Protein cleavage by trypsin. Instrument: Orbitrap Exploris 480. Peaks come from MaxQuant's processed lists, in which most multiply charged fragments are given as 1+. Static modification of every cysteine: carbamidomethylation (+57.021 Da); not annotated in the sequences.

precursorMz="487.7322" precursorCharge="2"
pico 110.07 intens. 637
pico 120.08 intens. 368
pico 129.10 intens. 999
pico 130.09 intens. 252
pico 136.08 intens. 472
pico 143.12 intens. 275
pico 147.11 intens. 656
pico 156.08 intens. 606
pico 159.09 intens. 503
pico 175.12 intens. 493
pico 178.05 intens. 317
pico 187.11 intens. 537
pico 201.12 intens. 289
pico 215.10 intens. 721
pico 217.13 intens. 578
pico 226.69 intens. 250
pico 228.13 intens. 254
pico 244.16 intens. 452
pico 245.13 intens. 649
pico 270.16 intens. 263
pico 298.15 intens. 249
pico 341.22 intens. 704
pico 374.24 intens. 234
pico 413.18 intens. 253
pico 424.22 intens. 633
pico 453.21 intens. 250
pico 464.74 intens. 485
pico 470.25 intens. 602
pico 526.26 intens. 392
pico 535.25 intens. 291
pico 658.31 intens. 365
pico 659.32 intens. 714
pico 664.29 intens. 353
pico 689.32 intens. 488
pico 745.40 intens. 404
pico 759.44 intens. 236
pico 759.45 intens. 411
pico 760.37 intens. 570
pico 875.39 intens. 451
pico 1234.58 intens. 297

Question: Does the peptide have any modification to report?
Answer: No, there is none to report.

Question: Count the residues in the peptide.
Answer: Peptide length = 8 residues.

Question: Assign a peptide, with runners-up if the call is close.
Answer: VDAYIQEH, confident, 99%

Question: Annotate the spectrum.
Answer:
ion	m/z
b2	215.10
Imm-H	110.07
y1	156.08
y6	760.37
a2	187.11
y5	689.32
Imm-Y	136.08
y7	875.39
y4	526.26
y3	413.18

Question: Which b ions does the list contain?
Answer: b2.

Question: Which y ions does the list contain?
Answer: y1, y3, y4, y5, y6 and y7.

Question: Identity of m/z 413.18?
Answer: Ion: y3. m/z: 413.18. Corresponds to the last 3 residues (QEH), charge 1+.

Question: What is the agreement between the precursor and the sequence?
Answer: By calculation the m/z is 487.7325, which means an error of -0.7 ppm.